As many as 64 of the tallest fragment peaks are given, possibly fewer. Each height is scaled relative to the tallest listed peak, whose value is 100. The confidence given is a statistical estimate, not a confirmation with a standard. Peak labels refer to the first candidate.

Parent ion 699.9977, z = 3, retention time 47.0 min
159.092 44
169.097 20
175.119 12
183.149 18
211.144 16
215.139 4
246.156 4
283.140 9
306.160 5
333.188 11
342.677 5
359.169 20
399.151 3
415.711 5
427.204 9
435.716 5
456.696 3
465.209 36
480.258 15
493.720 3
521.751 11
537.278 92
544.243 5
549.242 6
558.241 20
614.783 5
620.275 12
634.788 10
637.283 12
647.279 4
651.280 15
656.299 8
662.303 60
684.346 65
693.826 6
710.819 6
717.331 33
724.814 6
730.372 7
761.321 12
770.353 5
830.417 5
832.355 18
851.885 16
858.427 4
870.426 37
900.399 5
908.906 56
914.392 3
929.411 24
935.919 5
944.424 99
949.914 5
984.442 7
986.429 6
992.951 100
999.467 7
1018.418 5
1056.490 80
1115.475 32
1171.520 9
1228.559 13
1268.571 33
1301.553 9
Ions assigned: y(1)+ +R = 175.119, y(2)+ +A = 246.156, y(3)+ +S = 333.188, y(4)+ +F = 480.258, y(5)+ +G = 537.278, y(6)+ +F = 684.346, y(6)++ = 342.677, y(7)+ +W = 870.426, y(7)++ = 435.716, y(8)+ +E = 999.467, y(9)+ +G = 1056.490, y(10)+ +N[+0.9840] = 1171.520, y(11)+ +P = 1268.571, y(11)++ = 634.788, y(13)++ +RD = 770.353, y(14)++ +Y = 851.885, y(15)++ +N = 908.906, y(16)++ +A = 944.424, y(17)++ +P = 992.951, y(17)+++ = 662.303, b(2)+ +IP = 211.144, b(7)+ = 830.417, b(7)++ = 415.711, b(9)++ +PN[+0.9840] = 521.751, b(11)+ +GE = 1228.559, b(11)++ = 614.783, y(7)-NH3++ = 427.204, y(15)-NH3++ = 900.399, y(16)-NH3++ = 935.919, y(17)-NH3++ = 984.442, a(2)+ = 183.149, internal PA = 169.097, internal PAN = 283.140, internal PN[+0.9840]GE = 399.151, internal NYRD = 549.242, internal PANYRD = 717.331, Imm-W = 159.092
Proposed peptides:
1. IPANYRDPN[+0.9840]GEWFGFSAR	secure, 99%
Calculated mass: 2096.9704 Da
Mass error: +0.4 ppm
Share of listed intensity explained: 76%
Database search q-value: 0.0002
Source protein: ABC-type transporter, periplasmic component: FeTfamily (H16_A0759, Q0KDL4)
Location: 112-129
Species: Cupriavidus necator
Stretches of unproven order: R6-D7

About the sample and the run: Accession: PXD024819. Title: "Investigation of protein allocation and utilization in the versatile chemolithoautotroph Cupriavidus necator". Taxon: Cupriavidus necator H16. The protease here was trypsin. Instrument and fragmentation method: Q Exactive HF, HCD.